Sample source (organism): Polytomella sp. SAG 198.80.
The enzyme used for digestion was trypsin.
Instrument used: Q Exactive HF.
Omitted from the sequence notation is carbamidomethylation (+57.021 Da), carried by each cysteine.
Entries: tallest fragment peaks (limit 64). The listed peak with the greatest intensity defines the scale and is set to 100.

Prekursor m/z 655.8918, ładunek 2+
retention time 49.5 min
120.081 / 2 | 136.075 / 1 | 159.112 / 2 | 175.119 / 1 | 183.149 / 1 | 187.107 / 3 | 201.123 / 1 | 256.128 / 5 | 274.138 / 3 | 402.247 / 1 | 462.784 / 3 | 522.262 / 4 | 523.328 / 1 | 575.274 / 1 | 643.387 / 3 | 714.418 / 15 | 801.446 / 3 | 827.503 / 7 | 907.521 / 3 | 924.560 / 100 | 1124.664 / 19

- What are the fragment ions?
  159.11: a(2)+
175.12: y(1)+
187.11: b(2)+
201.12: int(SL)
256.13: b(3)-H2O+
274.14: b(3)+
402.25: y(3)+
462.78: y(8)++
643.39: y(5)+
714.42: y(6)+
827.50: y(7)+
924.56: y(8)+

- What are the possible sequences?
  SVSLPLAQILNR, very high, 99%

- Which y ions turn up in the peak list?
  y1, y3, y5, y6, y7 and y8.

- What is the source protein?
  Endoplasmic reticulum transmembrane protein (PPAR00522_LOCUS20435, A0A7S0YPA9, Polytomella parva), residues 28 to 39.

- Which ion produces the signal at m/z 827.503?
  The annotation at m/z 827.503 is y(7)+, which stands for the last 7 residues (LAQILNR), charge 1+.

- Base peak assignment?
  Assignment for m/z 924.560: y(8)+, i.e. the last 8 residues (PLAQILNR), charge 1+.